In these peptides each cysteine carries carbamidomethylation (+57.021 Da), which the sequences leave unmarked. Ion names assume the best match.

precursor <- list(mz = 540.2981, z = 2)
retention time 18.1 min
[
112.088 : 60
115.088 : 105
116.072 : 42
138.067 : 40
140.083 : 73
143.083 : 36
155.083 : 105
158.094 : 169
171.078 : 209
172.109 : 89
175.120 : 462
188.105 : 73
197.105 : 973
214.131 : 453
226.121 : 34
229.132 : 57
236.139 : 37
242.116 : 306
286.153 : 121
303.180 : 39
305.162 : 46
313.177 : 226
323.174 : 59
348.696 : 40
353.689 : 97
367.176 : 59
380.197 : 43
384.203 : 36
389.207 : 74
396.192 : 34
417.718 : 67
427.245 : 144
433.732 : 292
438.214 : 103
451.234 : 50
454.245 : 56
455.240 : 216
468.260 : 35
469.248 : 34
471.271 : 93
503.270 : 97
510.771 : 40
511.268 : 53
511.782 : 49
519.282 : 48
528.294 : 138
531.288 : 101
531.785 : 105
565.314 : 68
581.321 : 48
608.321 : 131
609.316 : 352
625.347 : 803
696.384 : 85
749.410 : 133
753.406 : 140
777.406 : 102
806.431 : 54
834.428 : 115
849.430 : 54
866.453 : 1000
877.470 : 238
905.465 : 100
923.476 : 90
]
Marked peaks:
y1-17	158.09
b6(2+)	389.21
b7(2+)	417.72
y7(2+)	433.73
parent-18(2+)	531.29
parent-18(2+) M+1	531.79
a6	749.41
b6	777.41
a7	806.43
b7	834.43
y7-17	849.43
y7	866.45
a8	877.47
b8	905.47
y8	923.48
ID: RGFYRPGAR, fairly confident
Mods: none
Formula: C48H74N18O11
Intensity explained: 29%
Cleavages seen: 5 of 8
Source protein: Galactose-3-O-sulfotransferase 4 (GAL3ST4, Q96RP7)
Position in protein: 193-201
Observed mass: 1078.582 Da
Order not shown by the fragments: F3-P6

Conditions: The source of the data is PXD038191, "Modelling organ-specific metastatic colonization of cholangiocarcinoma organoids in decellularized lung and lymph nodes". Sample source (organism): Homo sapiens. Sample conditions: material: decellularized lung tissue. Digestion protease: trypsin. Mass spectrometer Orbitrap Fusion Lumos, fragmentation HCD.